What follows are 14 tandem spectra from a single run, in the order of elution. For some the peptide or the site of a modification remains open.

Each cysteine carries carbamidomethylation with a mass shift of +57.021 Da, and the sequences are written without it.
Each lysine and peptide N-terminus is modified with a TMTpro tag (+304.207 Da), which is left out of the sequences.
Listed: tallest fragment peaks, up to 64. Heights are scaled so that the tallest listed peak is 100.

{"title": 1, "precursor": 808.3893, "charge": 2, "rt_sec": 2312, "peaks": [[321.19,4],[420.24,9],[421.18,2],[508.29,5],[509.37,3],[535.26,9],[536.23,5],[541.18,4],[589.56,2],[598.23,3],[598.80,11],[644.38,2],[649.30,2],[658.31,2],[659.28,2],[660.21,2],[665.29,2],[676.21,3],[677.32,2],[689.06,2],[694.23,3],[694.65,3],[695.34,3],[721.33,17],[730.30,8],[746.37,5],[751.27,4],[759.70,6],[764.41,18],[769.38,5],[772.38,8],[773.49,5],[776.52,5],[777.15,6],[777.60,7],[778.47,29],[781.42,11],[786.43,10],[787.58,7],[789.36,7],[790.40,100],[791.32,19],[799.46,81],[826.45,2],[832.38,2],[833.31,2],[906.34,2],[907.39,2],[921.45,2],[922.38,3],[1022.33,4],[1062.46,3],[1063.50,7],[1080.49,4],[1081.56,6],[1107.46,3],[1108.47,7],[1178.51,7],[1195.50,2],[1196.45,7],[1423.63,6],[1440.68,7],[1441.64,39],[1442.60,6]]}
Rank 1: none found

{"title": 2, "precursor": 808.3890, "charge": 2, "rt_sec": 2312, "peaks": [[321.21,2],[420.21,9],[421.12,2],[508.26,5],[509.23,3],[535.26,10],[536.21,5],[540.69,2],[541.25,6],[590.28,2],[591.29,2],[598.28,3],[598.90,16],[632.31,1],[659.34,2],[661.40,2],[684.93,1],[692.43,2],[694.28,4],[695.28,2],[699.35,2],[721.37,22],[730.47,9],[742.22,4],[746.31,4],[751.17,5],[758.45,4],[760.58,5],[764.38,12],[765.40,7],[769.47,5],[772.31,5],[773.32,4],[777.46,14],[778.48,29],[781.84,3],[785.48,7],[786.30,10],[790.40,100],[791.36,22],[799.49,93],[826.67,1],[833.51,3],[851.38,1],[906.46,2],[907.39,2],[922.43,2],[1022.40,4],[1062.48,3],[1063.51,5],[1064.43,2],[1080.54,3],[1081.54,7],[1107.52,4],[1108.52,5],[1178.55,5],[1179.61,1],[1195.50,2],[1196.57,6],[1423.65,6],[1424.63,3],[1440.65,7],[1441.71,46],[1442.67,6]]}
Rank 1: no reliable match

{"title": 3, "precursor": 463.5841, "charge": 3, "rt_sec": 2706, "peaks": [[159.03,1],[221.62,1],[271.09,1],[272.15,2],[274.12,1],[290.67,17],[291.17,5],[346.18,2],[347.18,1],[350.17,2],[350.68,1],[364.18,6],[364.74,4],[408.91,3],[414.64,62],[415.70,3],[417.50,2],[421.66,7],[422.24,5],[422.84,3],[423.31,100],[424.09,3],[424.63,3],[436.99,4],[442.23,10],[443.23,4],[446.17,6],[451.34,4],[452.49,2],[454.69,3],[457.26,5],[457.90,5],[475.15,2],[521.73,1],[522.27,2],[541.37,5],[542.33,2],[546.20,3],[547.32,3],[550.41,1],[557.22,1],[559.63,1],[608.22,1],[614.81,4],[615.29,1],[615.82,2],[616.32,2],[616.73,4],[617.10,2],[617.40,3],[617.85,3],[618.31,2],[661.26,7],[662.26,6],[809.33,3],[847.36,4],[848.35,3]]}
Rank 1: no reliable match

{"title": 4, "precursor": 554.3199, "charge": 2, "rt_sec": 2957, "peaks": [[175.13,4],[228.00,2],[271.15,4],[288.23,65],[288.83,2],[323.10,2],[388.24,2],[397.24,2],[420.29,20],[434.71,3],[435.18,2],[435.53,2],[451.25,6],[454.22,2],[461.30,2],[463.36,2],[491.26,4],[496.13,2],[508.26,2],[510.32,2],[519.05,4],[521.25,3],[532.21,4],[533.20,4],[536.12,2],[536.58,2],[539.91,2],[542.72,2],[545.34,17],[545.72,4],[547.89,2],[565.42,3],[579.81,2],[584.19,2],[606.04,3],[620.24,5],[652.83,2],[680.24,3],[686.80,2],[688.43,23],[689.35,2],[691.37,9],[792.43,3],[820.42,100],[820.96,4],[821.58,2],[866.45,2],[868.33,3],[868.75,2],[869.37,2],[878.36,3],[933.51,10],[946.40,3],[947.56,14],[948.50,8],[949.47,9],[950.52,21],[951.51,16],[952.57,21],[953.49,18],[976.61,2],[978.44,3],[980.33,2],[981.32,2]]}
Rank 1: DTVAELR
ID confidence: 75%
Other possibilities: other (25%)
Annotated peaks:
| m/z | ion |
|---|---|
| 175.13 | y1 |
| 288.23 | y2 |
| 688.43 | y6 |
| 420.29 | b1 |
| 521.25 | b2 |
| 620.24 | b3 |
| 691.37 | b4 |
| 820.42 | b5 |
| 933.51 | b6 |
| 271.15 | y2-17 |
| 792.43 | a5 |
| 545.34 | precursor-18(2+) |
| 689.35 | y6 M+1 |

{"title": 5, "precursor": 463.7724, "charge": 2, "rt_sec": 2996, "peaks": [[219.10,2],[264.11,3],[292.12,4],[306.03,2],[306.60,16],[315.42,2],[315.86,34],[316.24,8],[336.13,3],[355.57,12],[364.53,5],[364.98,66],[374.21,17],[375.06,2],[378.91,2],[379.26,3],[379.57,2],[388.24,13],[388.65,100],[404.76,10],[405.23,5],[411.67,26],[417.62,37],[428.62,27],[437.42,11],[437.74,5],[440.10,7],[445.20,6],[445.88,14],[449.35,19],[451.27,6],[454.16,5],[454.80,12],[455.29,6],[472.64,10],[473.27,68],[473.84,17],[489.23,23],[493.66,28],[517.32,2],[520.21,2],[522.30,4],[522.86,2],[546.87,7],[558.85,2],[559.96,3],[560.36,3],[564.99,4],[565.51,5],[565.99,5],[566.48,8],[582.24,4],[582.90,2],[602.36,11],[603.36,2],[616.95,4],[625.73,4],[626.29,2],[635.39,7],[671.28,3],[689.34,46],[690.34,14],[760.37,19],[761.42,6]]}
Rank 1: no peptide assigned

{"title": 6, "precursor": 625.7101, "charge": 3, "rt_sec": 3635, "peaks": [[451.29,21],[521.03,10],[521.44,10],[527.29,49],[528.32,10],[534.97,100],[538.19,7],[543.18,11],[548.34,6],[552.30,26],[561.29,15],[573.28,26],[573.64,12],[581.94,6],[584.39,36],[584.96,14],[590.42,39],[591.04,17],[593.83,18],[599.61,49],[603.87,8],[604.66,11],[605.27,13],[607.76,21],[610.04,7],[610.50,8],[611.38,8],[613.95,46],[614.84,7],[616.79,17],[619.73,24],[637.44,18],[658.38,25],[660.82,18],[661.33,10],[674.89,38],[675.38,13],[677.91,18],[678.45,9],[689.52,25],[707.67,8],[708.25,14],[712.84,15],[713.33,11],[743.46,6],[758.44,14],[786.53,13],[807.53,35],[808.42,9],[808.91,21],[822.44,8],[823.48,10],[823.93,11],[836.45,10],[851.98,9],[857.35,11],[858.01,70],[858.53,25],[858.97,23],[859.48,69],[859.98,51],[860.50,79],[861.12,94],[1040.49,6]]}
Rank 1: no reliable match

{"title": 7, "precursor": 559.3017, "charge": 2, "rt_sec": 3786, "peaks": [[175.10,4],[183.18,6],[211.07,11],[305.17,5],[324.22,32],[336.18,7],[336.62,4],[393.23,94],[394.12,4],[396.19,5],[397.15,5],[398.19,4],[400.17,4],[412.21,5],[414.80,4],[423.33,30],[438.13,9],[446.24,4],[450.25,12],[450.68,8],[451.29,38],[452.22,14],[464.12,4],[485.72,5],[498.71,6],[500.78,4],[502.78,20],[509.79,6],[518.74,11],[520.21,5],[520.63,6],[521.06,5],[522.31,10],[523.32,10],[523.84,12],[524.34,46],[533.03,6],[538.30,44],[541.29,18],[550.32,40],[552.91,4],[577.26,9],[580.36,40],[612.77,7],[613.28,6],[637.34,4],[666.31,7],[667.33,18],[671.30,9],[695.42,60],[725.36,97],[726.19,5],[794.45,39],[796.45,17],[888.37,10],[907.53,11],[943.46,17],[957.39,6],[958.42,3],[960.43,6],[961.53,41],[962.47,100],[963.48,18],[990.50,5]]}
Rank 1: unknown

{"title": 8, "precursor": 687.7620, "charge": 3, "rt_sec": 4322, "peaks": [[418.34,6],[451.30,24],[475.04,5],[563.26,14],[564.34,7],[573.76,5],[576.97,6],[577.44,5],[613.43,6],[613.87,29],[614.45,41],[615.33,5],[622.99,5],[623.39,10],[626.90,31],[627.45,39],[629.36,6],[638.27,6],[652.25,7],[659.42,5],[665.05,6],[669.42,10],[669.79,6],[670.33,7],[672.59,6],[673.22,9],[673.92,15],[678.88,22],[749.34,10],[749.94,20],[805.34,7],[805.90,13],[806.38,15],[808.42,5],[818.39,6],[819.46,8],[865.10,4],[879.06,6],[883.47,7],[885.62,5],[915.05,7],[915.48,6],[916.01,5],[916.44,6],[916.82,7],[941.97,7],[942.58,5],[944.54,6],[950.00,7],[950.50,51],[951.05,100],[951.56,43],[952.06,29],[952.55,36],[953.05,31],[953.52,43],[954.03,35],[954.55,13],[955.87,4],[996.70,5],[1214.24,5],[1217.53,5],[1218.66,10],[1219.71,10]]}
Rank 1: no confident match

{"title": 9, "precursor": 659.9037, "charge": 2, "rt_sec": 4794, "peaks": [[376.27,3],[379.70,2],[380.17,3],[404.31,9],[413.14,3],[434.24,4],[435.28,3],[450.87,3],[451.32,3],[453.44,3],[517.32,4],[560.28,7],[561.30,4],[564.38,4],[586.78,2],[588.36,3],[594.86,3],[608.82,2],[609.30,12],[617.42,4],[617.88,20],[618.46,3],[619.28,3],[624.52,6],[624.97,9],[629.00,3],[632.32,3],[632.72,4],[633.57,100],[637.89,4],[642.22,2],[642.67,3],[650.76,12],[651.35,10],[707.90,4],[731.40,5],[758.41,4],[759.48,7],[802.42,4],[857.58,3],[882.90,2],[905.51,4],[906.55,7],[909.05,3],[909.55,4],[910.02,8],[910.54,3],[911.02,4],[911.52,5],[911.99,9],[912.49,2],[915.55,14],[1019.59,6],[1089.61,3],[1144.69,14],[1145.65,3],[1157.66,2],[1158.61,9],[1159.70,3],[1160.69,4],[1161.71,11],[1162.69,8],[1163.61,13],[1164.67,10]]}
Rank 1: VLAGVLTADR
ID confidence: 60%
Other possibilities: other (40%)
Annotated peaks:
| m/z | ion |
|---|---|
| 731.40 | y7 |
| 802.42 | y8 |
| 915.55 | y9 |
| 404.31 | b1 |
| 517.32 | b2 |
| 588.36 | b3 |
| 857.58 | b6 |
| 1144.69 | b9 |
| 376.27 | a1 |
| 617.42 | a4 |
| 650.76 | precursor-18(2+) |
| 1145.65 | b9 M+1 |

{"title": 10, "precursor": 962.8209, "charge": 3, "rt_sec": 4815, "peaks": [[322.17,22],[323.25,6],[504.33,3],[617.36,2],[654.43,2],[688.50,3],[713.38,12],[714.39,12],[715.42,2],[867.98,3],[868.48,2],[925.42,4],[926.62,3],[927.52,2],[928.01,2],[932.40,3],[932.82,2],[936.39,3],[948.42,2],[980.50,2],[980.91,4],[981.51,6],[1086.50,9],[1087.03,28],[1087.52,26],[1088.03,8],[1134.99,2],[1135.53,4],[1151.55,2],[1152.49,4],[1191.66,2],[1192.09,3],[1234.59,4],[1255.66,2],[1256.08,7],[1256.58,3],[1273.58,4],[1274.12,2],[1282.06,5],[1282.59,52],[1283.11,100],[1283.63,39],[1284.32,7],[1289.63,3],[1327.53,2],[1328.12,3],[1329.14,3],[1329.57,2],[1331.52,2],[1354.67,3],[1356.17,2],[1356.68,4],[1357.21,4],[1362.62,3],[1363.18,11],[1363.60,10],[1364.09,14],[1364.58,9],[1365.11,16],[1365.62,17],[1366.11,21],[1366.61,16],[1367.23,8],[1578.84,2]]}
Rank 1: no reliable match

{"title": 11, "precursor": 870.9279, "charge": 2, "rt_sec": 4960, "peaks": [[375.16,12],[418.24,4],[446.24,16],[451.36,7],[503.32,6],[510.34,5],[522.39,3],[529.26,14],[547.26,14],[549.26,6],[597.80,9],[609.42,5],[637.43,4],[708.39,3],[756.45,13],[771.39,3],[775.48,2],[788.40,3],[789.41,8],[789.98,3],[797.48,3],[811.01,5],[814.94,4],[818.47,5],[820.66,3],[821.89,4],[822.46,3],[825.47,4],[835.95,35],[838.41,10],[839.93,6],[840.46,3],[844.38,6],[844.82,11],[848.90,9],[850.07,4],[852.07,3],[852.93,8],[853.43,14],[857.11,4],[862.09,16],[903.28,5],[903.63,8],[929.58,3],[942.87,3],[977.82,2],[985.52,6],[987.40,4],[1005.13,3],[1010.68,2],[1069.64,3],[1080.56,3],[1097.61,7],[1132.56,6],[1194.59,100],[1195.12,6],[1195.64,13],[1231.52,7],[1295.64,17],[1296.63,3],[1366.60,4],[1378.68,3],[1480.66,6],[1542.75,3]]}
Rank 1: unassigned

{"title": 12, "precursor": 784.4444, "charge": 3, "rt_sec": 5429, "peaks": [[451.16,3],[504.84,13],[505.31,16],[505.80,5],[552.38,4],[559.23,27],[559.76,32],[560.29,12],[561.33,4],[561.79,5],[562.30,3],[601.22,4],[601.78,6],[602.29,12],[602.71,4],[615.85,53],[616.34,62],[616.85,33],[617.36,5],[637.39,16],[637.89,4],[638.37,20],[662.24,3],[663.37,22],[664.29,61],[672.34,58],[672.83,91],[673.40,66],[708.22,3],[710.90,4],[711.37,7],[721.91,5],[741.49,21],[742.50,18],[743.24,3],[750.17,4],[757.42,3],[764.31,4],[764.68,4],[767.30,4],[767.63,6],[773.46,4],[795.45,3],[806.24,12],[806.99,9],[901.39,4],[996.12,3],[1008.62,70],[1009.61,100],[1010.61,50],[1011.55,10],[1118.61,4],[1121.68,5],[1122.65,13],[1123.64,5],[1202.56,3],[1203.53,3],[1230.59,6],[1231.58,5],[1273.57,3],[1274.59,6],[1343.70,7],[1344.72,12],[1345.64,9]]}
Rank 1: AAPTDDGAGGLLPAVPVTVGLR
ID confidence: 60%
Other possibilities: other (40%)
Annotated peaks:
| m/z | ion |
|---|---|
| 741.49 | y7 |
| 1008.62 | y10 |
| 505.31 | y10(2+) |
| 1121.68 | y11 |
| 559.23 | b10(2+) |
| 1230.59 | b11 |
| 615.85 | b11(2+) |
| 1343.70 | b12 |
| 672.83 | b12(2+) |
| 806.24 | b15(2+) |
| 637.39 | y13-18(2+) |
| 663.37 | b12-18(2+) |
| 1231.58 | b11 M+1 |

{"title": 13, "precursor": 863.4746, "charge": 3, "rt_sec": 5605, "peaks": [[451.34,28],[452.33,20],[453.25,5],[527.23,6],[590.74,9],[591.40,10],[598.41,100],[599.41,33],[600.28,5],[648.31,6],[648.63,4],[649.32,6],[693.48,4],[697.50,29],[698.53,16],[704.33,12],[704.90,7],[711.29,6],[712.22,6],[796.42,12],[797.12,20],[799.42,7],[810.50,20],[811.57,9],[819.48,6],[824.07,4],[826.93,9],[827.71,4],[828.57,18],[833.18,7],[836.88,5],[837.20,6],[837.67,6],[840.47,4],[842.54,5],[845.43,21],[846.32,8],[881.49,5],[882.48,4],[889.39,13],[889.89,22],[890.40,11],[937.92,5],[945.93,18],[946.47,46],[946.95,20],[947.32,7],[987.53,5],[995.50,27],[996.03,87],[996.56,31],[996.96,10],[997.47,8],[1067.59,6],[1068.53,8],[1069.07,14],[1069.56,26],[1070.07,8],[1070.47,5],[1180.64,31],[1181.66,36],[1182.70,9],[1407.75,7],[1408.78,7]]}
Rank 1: no reliable match

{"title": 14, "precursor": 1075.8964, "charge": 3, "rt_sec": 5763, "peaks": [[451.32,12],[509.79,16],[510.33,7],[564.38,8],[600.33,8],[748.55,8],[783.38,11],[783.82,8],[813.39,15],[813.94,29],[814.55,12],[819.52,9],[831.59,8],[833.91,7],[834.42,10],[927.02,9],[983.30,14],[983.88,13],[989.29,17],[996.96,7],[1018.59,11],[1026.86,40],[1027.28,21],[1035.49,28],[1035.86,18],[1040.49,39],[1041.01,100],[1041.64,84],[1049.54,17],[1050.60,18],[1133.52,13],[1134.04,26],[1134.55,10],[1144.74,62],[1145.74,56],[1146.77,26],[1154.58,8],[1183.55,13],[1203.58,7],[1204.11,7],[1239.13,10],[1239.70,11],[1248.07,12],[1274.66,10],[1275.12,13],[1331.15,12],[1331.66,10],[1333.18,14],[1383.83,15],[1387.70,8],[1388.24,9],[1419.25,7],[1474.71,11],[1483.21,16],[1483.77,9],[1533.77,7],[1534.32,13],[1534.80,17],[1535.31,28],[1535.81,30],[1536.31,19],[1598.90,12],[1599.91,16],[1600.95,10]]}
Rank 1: unassigned

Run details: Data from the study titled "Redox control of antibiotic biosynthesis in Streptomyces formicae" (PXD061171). Sample from Streptomyces formicae. Conditions of this sample: material: whole-cell biomass; medium: SFM agar; time: 5 days growth. Proteolytic enzyme: trypsin. For these measurements the instrument was Orbitrap Eclipse and fragmentation was done by CID. Low-resolution MS/MS; allow 0.5 m/z on fragment masses.